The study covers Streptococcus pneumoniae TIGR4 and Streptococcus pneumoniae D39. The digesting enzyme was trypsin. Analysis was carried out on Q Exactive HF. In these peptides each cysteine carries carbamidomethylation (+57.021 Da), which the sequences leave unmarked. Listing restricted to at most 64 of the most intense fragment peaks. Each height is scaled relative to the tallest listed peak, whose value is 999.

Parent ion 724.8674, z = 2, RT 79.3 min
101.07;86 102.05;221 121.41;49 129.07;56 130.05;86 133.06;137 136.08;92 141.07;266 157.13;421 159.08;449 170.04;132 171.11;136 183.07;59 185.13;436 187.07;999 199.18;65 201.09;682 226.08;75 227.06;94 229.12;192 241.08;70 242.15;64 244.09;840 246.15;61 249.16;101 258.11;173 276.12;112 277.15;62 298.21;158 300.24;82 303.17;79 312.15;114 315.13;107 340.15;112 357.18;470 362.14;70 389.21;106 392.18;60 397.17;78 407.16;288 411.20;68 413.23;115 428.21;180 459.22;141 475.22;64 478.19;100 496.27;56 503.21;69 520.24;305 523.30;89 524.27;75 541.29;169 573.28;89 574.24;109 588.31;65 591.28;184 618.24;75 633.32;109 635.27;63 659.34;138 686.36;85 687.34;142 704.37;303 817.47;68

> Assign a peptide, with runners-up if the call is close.
ALIDQYIDQLGEA
Assignment confidence: 0.99
Lower-ranked matches: n/a

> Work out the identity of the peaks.
imm. Q (101.07) | imm. E (102.05) | imm. Y (136.08) | a2 (157.13) | b2 (185.13) | y2-H2O (201.09) | y3-H2O (258.11) | y3 (276.12) | b3 (298.21) | internal IDQ (357.18) | y4 (389.21) | internal DQY (407.16) | b4 (413.23) | internal QLGE (428.21) | b5-NH3 (524.27) | b5 (541.29) | b6-H2O (686.36) | b6-NH3 (687.34) | b6 (704.37)

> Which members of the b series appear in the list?
b2, b3, b4, b5 and b6.

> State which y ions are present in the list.
y3 and y4.